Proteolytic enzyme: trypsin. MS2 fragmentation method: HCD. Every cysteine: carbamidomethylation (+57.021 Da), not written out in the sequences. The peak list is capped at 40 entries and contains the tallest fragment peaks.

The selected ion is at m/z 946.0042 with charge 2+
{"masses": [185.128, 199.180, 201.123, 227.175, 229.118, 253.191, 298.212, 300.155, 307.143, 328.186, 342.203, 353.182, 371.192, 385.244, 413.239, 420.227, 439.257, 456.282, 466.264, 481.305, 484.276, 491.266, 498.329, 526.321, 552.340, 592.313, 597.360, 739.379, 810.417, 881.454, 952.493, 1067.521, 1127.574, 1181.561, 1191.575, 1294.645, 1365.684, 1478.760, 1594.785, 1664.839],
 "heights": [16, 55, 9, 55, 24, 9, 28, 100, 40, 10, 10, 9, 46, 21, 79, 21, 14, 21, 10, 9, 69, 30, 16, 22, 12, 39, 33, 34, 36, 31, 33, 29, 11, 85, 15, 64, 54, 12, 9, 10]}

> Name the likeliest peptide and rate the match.
ILADLAINDAAAFTALCK [99%]

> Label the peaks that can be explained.
internal LA at 185.128; a2+ at 199.180; internal DL-CO at 201.123; b2+ at 227.175; internal DL at 229.118; b3+ at 298.212; internal LAD at 300.155; y2+ at 307.143; internal ADLA at 371.192; a4+ at 385.244; b4+ at 413.239; y3+ at 420.227; y4+ at 491.266; a5+ at 498.329; b5+ at 526.321; y5+ at 592.313; b6+ at 597.360; y6+ at 739.379; y7+ at 810.417; y8+ at 881.454; y9+ at 952.493; y10+ at 1067.521; y11+ at 1181.561; y12+ at 1294.645; y13+ at 1365.684; y14+ at 1478.760; y16+ at 1664.839